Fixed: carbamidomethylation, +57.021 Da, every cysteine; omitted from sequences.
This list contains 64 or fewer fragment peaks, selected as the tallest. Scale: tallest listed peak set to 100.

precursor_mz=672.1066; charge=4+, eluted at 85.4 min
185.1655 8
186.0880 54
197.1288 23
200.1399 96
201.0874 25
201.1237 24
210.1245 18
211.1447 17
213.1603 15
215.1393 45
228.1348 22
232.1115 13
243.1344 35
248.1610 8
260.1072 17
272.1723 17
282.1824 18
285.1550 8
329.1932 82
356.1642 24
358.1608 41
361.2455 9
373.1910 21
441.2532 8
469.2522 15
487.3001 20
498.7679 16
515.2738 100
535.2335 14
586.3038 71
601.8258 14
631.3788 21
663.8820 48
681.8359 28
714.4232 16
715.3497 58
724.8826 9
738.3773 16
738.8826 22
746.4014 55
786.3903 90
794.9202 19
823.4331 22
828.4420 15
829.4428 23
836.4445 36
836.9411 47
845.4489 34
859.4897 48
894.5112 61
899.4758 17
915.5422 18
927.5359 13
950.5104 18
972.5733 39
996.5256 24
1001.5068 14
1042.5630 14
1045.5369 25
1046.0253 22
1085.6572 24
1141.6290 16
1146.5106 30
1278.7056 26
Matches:
1) LEDIGAGKPQSHELLTPLAEAWGPR [very high]
Modifications: none
Chemical formula: C120H189N33O37
Intensity explained: 50%
Bond coverage: 13 of 24
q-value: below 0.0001
Source protein: Squalene/phytoene synthase (Pden_4061, A1B9D3)
Order taken from the database: L1-E2, I4-E13, P24-R25
Identified fragments: 186.09 -> GAG internal, 201.09 -> AE internal, 211.14 -> PL internal, 215.14 -> a2, 243.13 -> b2, 272.17 -> y2, 282.18 -> PLA internal, 329.19 -> y3, 358.16 -> b3, 498.77 -> y9++, 515.27 -> y4, 586.30 -> y5, 681.84 -> b13++, 715.35 -> y6, 738.38 -> b14++, 738.88 -> b14++ 13C, 786.39 -> y7, 794.92 -> b15++, 836.44 -> b16-H2O++, 836.94 -> b16-NH3++, 845.45 -> b16++, 899.48 -> y8, 950.51 -> b18++, 996.53 -> y9
Probably co-isolated: QVPVTVLHVDNVQVIAQR [z=3] - 228.13 -> b2, 487.30 -> y4, 714.42 -> y6, 927.54 -> y8, 1042.56 -> y9, 1141.63 -> y10

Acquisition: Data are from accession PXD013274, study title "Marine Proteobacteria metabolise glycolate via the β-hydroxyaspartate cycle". Organism of origin: Paracoccus denitrificans PD1222. The study asks how marine Proteobacteria assimilate glyoxylate derived from glycolate, and proposes the β-hydroxyaspartate cycle. The proteome of Paracoccus denitrificans grown on glycolate was compared with growth on succinate, with four replicate cultures per carbon source. Sample conditions: strain: PD1222; material: cells; time: mid-exponential phase; extract: SDS lysate, tryptic peptides (SP3). The peptides come from proteins digested with trypsin. Instrument of acquisition: Q Exactive.